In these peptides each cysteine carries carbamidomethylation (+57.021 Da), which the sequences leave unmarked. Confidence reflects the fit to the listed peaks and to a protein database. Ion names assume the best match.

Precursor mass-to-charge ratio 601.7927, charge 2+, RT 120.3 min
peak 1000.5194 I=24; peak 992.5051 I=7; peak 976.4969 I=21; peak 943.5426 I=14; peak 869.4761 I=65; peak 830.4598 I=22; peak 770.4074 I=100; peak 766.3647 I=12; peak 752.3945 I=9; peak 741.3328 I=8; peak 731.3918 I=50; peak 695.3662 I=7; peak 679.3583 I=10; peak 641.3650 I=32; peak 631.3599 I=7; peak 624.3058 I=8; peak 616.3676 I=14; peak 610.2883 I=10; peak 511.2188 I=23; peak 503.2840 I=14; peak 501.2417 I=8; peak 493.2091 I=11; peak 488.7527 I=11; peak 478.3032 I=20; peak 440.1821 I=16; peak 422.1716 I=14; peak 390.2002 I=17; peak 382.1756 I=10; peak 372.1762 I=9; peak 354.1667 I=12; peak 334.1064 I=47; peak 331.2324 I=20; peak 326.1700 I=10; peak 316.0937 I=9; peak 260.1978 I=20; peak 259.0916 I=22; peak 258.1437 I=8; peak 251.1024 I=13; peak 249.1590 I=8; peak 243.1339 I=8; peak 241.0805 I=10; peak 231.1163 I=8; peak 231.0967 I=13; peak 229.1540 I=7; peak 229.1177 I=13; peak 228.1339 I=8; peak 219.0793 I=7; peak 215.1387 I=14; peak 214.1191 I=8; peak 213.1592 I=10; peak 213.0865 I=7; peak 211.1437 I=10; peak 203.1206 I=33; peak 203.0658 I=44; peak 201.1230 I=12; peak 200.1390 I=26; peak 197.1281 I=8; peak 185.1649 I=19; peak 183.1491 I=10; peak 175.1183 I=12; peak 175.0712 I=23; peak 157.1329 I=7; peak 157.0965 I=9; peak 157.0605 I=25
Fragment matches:
260.1978 y2 +IK
331.2324 y3 +A
478.3032 y4 +F
641.3650 y5 +Y
770.4074 y6 +E
869.4761 y7 +V
1000.5194 y8 +M
203.0658 b2 +SD
334.1064 b3 +M
752.3945 y6-H2O
316.0937 b3-H2O
175.0712 a2
382.1756 internal YFA
422.1716 internal EYF-H2O
440.1821 internal EYF
511.2188 internal EYFA
Sequences that fit:
1. SDMVEYFAIK, high
Formula: C55H83N11O17S; Bonds covered: 7 of 9; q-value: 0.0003; From protein: 5-methyltetrahydropteroyltriglutamate--homocysteine methyltransferase (metE, O67606); Neutral mass: 1201.571 Da; Order not fixed by the main ion series: S1-D2, I9-K10

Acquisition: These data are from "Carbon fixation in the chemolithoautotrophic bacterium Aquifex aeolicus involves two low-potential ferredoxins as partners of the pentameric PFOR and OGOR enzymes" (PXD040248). The sample was taken from Aquifex aeolicus. Experimental condition: strain: VF5; material: cells; medium: SME mineral medium with thiosulfate under H2/CO2; time: late exponential phase; extract: total protein extract (5% SDS), S-Trap digestion. The digestion used trypsin. Mass spectrometer: Q Exactive. Fragmentation method: HCD.